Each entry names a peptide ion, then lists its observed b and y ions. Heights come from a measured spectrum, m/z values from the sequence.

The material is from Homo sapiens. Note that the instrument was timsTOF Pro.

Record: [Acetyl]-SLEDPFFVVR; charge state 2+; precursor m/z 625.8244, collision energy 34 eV
373.256 <647> (y3) / 520.324 <579> (y4) / 667.393 <670> (y5) / 731.325 <545> (b6) / 764.445 <999> (y6) / 879.472 <375> (y7) /
1008.515 <534> (y8)

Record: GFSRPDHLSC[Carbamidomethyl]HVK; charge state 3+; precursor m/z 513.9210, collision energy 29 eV
246.181 <235> (y2) / 372.197 <345> (y6++) / 383.240 <192> (y3) / 399.188 <437> (b7++) / 448.230 <192> (b4) / 455.730 <223> (b8++) /
498.240 <156> (y8++) / 499.246 <278> (b9++) / 543.271 <220> (y4) / 545.283 <229> (b5) / 546.766 <147> (y9++) / 579.261 <195> (b10++) /
630.303 <990> (y5) / 647.791 <290> (b11++) / 660.310 <999> (b6) / 668.333 <86> (y11++) / 697.325 <260> (b12++) / 743.387 <360> (y6) /
797.369 <993> (b7) / 880.446 <159> (y7) / 910.453 <367> (b8) / 997.485 <98> (b9) / 1157.516 <162> (b10)

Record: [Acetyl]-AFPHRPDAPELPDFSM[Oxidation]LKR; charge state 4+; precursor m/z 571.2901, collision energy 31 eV
282.170 <999> (y4++) / 303.214 <842> (y2) / 326.172 <719> (b5++) / 358.176 <123> (b3) / 399.221 <629> (y6++) / 416.298 <270> (y3) /
432.212 <595> (b7++) / 467.730 <517> (b8++) / 561.802 <550> (y9++) / 563.333 <517> (y4) / 580.778 <685> (b10++) / 626.324 <247> (y10++) /
637.320 <662> (b11++) / 650.365 <685> (y5) / 651.336 <539> (b5) / 674.850 <876> (y11++) / 797.434 <292> (y6) / 816.894 <337> (b14++) /
863.416 <651> (b7) / 912.461 <674> (y7) / 934.453 <270> (b8) / 1009.514 <662> (y8) / 1160.548 <438> (b10) / 1273.632 <236> (b11)

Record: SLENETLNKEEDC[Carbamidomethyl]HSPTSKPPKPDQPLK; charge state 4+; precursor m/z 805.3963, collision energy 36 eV
330.166 <299> (b3) / 357.250 <140> (y3) / 444.209 <305> (b4) / 461.771 <395> (y8++) / 485.308 <172> (y4) / 510.298 <999> (y9++) /
573.251 <229> (b5) / 600.335 <159> (y5) / 674.299 <153> (b6) / 697.388 <369> (y6) / 701.820 <439> (b12++) / 716.912 <267> (y13++) /
760.428 <305> (y14++) / 787.383 <159> (b7) / 825.483 <223> (y7) / 850.365 <191> (b14++) / 893.881 <484> (b15++) / 908.972 <395> (y16++) /
922.536 <64> (y8) / 966.486 <318> (y17++) / 1019.588 <452> (y9) / 1100.495 <598> (b19++) / 1216.597 <369> (y21++) / 1273.139 <146> (y22++) /
1335.763 <127> (y12) / 1402.633 <146> (b12)

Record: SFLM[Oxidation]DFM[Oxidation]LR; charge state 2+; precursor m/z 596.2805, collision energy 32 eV
348.192 <999> (b3) / 495.227 <844> (b4) / 582.307 <774> (y4) / 697.334 <802> (y5) / 844.369 <155> (y6) / 957.453 <520> (y7)

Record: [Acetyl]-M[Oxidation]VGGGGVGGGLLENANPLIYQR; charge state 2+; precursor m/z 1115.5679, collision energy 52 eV
190.053 <474> (b1) / 289.122 <474> (b2) / 303.178 <186> (y2) / 346.143 <602> (b3) / 403.165 <384> (b4) / 460.186 <359> (b5) /
466.241 <999> (y3) / 517.208 <423> (b6) / 579.325 <423> (y4) / 616.276 <468> (b7) / 673.297 <218> (b8) / 692.409 <243> (y5) /
730.319 <141> (b9) / 787.340 <391> (b10) / 789.462 <711> (y6) / 900.424 <416> (b11) / 903.505 <256> (y7) / 974.542 <166> (y8) /
1013.508 <237> (b12) / 1088.585 <275> (y9) / 1142.551 <314> (b13) / 1217.627 <166> (y10) / 1327.631 <243> (b15) / 1330.711 <346> (y11) /
1614.860 <243> (y15)

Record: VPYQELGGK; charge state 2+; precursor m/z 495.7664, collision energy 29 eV
261.156 <836> (y3) / 374.240 <469> (y4) / 488.250 <662> (b4) / 503.282 <550> (y5) / 631.341 <999> (y6) / 794.404 <877> (y7) /
891.457 <387> (y8)

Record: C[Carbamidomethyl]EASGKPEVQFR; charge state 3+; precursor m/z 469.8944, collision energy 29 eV
388.208 <916> (y6++) / 448.150 <448> (b4) / 450.246 <427> (y3) / 524.283 <645> (y9++) / 549.314 <645> (y4) / 633.266 <375> (b6) /
678.357 <687> (y5) / 775.410 <999> (y6) / 960.526 <333> (y8)

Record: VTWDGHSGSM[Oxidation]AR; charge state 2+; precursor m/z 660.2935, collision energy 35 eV
393.191 <607> (y3) / 480.223 <184> (y4) / 502.230 <369> (b4) / 537.245 <492> (y5) / 624.277 <999> (y6) / 696.310 <154> (b6) /
761.336 <177> (y7) / 783.342 <85> (b7) / 818.357 <761> (y8) / 840.363 <569> (b8) / 933.384 <592> (y9) / 1119.464 <230> (y10) /
1220.511 <307> (y11)

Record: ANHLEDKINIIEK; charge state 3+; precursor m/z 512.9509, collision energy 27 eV
276.155 <86> (y2) / 323.146 <351> (b3) / 365.229 <343> (y6++) / 389.239 <999> (y3) / 436.230 <382> (b4) / 486.790 <617> (y8++) /
502.324 <281> (y4) / 518.265 <219> (b9++) / 551.311 <390> (y9++) / 565.273 <328> (b5) / 607.853 <390> (y10++) / 616.366 <476> (y5) /
676.383 <460> (y11++) / 680.300 <523> (b6) / 729.451 <507> (y6) / 808.395 <336> (b7) / 1035.522 <94> (b9) / 1101.615 <78> (y9)

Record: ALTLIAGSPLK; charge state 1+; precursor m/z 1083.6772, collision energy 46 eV
286.176 <505> (b3) / 357.250 <710> (y3) / 399.260 <831> (b4) / 444.282 <999> (y4) / 501.303 <987> (y5) / 512.344 <686> (b5) /
572.340 <325> (y6) / 583.381 <325> (b6) / 640.403 <144> (b7) / 685.424 <313> (y7) / 727.435 <770> (b8) / 798.508 <144> (y8) /
824.488 <505> (b9) / 899.556 <325> (y9) / 937.572 <457> (b10) / 1012.640 <590> (y10)